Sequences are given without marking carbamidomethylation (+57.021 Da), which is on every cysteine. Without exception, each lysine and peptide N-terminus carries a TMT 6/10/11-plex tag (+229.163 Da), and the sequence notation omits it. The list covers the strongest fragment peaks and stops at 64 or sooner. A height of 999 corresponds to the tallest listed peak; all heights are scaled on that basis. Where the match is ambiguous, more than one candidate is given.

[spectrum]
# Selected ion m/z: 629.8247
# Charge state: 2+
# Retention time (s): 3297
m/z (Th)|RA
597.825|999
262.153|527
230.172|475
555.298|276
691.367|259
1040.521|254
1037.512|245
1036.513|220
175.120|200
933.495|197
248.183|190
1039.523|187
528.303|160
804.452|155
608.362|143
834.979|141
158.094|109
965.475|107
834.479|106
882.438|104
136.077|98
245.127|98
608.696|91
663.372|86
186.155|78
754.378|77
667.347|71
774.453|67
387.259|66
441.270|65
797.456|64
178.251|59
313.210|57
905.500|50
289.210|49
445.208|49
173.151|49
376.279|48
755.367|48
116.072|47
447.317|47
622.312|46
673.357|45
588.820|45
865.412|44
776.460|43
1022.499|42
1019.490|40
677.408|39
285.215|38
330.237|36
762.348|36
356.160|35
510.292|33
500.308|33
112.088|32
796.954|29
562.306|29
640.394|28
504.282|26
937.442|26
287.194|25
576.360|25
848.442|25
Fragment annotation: y1 = 175.120; y2 = 262.153; y4 = 504.282; y5 = 667.347; y6 = 754.378; y7 = 882.438; b4 = 755.367; y1-NH3 = 158.094; y2-NH3 = 245.127; y7-NH3 = 865.412; b2-CH4SO = 441.270; b3-CH4SO = 528.303; b4-CH4SO = 691.367; b5-CH4SO = 804.452; b6-CH4SO = 933.495; prec-CH4SO^2+ = 597.825; Imm-R-NH3 = 112.088; Imm-Y = 136.077; tag ion = 230.172
Best candidate: M[Oxidation]QSYLESR
ID confidence: 99%
Other possibilities: none
Elemental formula: C50[13C]4H88N13[15N]O18S
Calculated monoisotopic mass: 1257.6226 Da
Bond coverage: 6 of 7
Protein match: Probable D-serine dehydratase (dsdA, Q24WR0)
Protein positions: 87-94
Taxon: Desulfitobacterium hafniense
Neutral mass: 1257.635 Da
Order taken from the database: L5-E6

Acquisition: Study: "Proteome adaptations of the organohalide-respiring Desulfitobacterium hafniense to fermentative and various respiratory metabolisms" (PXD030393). Sample: Desulfitobacterium hafniense DCB-2. The sample: strain: DCB-2; material: cells; extract: OFF-Gel peptide fraction; fraction: 07. Digestion protease: trypsin. Acquired on Orbitrap Fusion Lumos with HCD.